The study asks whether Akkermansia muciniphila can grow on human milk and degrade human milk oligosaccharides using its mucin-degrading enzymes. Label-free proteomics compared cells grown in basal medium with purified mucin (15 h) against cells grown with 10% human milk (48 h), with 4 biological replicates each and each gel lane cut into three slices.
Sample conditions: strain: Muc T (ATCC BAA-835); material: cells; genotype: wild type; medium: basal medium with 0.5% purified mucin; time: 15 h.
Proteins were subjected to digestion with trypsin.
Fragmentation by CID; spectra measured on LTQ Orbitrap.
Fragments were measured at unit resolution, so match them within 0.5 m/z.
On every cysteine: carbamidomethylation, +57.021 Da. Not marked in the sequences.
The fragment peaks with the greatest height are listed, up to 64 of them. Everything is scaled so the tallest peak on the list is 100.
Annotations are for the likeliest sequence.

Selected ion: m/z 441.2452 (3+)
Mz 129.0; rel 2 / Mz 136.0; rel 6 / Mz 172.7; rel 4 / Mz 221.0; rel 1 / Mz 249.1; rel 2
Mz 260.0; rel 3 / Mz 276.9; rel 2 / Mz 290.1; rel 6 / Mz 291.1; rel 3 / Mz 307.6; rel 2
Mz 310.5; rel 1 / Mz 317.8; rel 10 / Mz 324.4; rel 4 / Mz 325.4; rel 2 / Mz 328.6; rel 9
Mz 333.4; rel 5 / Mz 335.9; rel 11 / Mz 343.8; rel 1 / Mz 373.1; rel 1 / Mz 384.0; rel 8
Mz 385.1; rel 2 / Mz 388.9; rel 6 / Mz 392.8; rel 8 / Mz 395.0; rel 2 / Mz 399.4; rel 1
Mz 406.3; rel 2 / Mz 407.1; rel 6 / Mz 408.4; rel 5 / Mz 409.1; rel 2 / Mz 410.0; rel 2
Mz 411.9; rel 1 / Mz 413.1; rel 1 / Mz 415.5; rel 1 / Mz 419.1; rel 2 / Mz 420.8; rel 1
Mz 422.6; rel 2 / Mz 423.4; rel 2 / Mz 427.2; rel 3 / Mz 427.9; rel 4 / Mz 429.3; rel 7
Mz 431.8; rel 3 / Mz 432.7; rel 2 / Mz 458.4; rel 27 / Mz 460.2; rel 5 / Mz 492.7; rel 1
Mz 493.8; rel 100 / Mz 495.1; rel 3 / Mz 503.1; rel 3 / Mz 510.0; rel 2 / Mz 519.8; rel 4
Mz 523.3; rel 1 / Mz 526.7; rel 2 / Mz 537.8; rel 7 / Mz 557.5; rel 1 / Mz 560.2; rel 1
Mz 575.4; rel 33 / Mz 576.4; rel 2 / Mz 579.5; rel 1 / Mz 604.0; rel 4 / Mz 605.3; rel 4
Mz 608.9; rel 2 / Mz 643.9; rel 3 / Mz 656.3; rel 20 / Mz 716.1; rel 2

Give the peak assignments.
260.0 = y2+, 460.2 = y4+, 656.3 = y6+, 328.6 = y6++, 392.8 = y7++, 458.4 = y8++, 493.8 = y9++, 575.4 = y10++, 335.9 = b3+, 407.1 = b4+, 431.8 = b8++, 129.0 = y1-H2O+, 317.8 = b3-H2O+, 136.0 = Imm-Y

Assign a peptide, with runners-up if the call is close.
DGYAMKPVSILK (99%)

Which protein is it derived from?
General substrate transporter (Amuc_0419, B2UNE5), residues 507 to 518.